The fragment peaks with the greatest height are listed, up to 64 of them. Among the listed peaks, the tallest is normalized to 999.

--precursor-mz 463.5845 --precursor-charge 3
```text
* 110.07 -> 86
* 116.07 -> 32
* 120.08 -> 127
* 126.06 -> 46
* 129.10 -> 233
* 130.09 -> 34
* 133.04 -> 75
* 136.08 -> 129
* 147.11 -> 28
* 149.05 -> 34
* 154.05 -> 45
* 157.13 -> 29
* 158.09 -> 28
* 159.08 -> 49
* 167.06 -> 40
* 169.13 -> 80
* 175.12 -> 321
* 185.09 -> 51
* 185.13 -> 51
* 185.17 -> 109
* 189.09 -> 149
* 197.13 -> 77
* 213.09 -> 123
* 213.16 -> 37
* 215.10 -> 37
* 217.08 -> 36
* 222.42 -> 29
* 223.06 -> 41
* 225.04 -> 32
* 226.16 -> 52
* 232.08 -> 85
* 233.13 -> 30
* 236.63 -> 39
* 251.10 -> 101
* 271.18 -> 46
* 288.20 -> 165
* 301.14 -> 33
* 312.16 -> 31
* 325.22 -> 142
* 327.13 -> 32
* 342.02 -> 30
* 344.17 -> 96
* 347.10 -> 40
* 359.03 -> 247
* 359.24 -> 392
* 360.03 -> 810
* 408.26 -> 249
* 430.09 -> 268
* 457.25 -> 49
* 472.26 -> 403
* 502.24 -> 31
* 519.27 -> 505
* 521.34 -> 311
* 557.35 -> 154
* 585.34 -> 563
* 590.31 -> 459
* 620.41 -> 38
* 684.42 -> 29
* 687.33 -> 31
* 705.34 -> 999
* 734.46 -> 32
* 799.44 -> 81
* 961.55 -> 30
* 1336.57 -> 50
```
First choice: KPVM[Oxidation]LVDAC[Carbamidomethyl]AIR [99%]
Modified residues: oxidation on M4 and carbamidomethylation on C9 | Molecular formula: C59H105N17O17S2 | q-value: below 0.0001 | Protein's organism: Verticillium dahliae | Measured neutral mass: 1387.732 Da
Peaks accounted for: 705.34 y6; 585.34 b5; 519.27 y4; 590.31 y5; 472.26 b4; 359.24 y3; 175.12 y1; 521.34 b5-CH4SO; 408.26 b4-CH4SO; 288.20 y2; 557.35 a5; 325.22 b3; 185.17 internal LV-CO; 344.17 y6-H2O^2; 232.08 internal AC[Carbamidomethyl]; 799.44 b7; 169.13 internal PV-CO; 197.13 internal PV; 133.04 imm(C(cam)); 226.16 b2; 185.13 internal AI; 457.25 internal PVM[Oxidation]L; 271.18 y2-NH3; 347.10 internal DAC[Carbamidomethyl]; 236.63 b4^2; 620.41 b6-CH4SO; 213.16 internal LV; 215.10 internal VD; 687.33 y6-H2O; 502.24 y4-NH3; 157.13 internal AI-CO; 684.42 b6; 158.09 y1-NH3

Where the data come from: The sample is from Verticillium dahliae JR2. The sample: strain: JR2; material: mycelium; medium: potato dextrose medium; time: 72 h growth; extract: GFP-Trap affinity pull-down. Enzyme used for proteolysis: trypsin. Instrument for these spectra: Q Exactive HF. Where isotope peaks gave a fragment's charge, it was converted to its singly charged m/z.